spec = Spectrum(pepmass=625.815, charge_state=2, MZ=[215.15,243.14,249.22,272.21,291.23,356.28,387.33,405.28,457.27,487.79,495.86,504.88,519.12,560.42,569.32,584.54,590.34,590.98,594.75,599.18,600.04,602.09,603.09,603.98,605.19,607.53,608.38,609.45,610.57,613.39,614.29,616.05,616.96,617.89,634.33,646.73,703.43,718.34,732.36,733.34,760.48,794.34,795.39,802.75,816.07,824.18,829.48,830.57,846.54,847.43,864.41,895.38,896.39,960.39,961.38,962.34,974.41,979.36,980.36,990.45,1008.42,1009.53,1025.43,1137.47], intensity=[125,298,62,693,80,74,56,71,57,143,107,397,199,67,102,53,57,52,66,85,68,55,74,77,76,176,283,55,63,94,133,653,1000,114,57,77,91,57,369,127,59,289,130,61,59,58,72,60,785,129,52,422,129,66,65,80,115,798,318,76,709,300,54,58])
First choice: IELTC(cam)ETLGSK
Probability: 90%
Other candidates: none
Calculated mass: 1249.6224 Da
Matched intensity: 41%
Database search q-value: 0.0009
Precursor neutral mass: 1249.615 Da
Interpreted peaks:
- y3, 291.23
- y6, 634.33
- y7, 794.34
- y8, 895.38
- y9, 1008.42
- y9^2, 504.88
- y10, 1137.47
- y10^2, 569.32
- b2, 243.14
- b3, 356.28
- b4, 457.27
- b8, 960.39
- y4-NH3, 387.33
- y9-H2O, 990.45
- y9-H2O^2, 495.86
- b5-H2O, 599.18
- b7-H2O, 829.48
- a2, 215.15
- a6, 718.34
- p-H2O^2, 616.96
- y7 iso1, 795.39
- y8 iso1, 896.39
- y9 iso1, 1009.53

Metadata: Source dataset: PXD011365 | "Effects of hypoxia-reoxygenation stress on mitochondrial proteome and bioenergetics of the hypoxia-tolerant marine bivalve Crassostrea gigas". The specimen is from Magallana gigas. The study asks how hypoxia-reoxygenation stress changes mitochondrial function and the mitochondrial proteome and phosphoproteome of the hypoxia-tolerant Pacific oyster. Gill mitochondria from oysters exposed to normoxia (control), 24 h hypoxia, or hypoxia followed by 1 h reoxygenation were analysed. Total mitochondrial proteome (n=3 per condition) and phosphoprotein-enriched fractions (n=5 per condition) were measured. Sample conditions: material: gill mitochondria; extract: phosphoprotein-enriched mitochondrial proteins. Protease used: trypsin. Expect fragment mass errors of up to 0.5 m/z.